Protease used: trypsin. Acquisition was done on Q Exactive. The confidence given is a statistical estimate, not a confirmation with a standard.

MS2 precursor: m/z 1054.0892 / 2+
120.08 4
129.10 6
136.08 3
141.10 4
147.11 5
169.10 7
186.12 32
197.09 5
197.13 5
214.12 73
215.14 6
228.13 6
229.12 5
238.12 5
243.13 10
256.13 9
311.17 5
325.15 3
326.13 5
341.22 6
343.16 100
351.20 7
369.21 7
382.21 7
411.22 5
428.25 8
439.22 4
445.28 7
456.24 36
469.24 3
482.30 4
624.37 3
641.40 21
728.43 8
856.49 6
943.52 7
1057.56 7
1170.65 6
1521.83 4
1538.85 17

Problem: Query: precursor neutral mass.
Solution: Applying (m/z − 1.00728) × 2 yields 2106.164 Da.

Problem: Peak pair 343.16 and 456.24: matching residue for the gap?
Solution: Measured gap 113.08 versus residue mass 113.08: a match to leucine or isoleucine (L/I).

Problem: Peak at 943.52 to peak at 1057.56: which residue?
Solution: The gap comes to 114.04. The residue that fits is asparagine (N), residue mass 114.04.

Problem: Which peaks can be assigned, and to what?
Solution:
129.10: y1-H2O
141.10: int PA-CO
147.11: y1
169.10: int PA
186.12: a2
197.09: b2-NH3
197.13: int PV
214.12: b2
215.14: int EI-CO
228.13: int LN
229.12: int VE
238.12: int PAS-H2O
243.13: int EI
256.13: int PAS
311.17: int PVN
325.15: b3-H2O
326.13: b3-NH3
341.22: int ILN
343.16: b3
369.21: int IPAS
382.21: int PVNA
428.25: y4-NH3
439.22: b4-NH3
445.28: y4
456.24: b4
482.30: int PASIL
624.37: y6-NH3
641.40: y6
728.43: y7
856.49: y9
943.52: y10
1057.56: y11
1170.65: y12
1521.83: y16-NH3
1538.85: y16

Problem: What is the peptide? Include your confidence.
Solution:
#1 NVEIIPASILNSGASPVNALK (prob. 0.99)

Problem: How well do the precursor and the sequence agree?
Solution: The error is -2.2 ppm relative to the theoretical m/z of 1054.0915.

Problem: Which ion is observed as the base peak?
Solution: The signal at m/z 343.16 is annotated b3: the first 3 residues (NVE), charge 1+.

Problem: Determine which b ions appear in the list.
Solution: b2, b3 and b4.

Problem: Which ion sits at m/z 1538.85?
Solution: It is y16 at m/z 1538.85: the last 16 residues (PASILNSGASPVNALK), charge 1+.